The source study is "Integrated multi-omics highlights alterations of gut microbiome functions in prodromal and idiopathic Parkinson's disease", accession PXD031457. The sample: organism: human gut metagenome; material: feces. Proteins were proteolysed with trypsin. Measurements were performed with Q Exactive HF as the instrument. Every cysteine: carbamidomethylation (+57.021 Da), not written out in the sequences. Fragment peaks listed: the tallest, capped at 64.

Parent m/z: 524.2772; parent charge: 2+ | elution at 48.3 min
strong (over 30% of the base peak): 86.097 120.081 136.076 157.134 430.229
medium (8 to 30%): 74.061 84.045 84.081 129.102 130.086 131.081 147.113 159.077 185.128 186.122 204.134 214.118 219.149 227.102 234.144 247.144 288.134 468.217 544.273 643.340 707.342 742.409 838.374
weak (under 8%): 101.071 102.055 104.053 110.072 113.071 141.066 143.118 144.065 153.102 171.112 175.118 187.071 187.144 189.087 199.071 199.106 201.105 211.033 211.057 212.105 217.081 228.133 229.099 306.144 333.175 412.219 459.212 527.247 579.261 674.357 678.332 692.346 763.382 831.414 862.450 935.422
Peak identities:
mz,ion
147.113,y(1) +K
204.134,y(2) +G
333.175,y(3) +E
430.229,y(4) +P
544.273,y(5) +N
643.340,y(6) +V
742.409,y(7) +V
159.077,b(2) +GT
306.144,b(3) +F
129.102,y(1)-H2O
130.086,y(1)-NH3
186.122,y(2)-H2O
412.219,y(4)-H2O
527.247,y(5)-NH3
141.066,b(2)-H2O
288.134,b(3)-H2O
131.081,a(2)
187.071,EG internal
199.106,PE-CO internal
212.105,NP internal
214.118,VN internal
219.149,FV-CO internal
227.102,PE internal
247.144,FV internal
74.061,Imm-T
84.045,Imm-E-H2O
84.081,Imm-K-NH3
102.055,Imm-E
120.081,Imm-F
Best hit: GTFVVNPEGK, probability 99%
Chemical formula: C47H74N12O15; Share of listed intensity explained: 59%; Backbone bonds with an ion: 8 of 9; Neutral mass: 1046.540 Da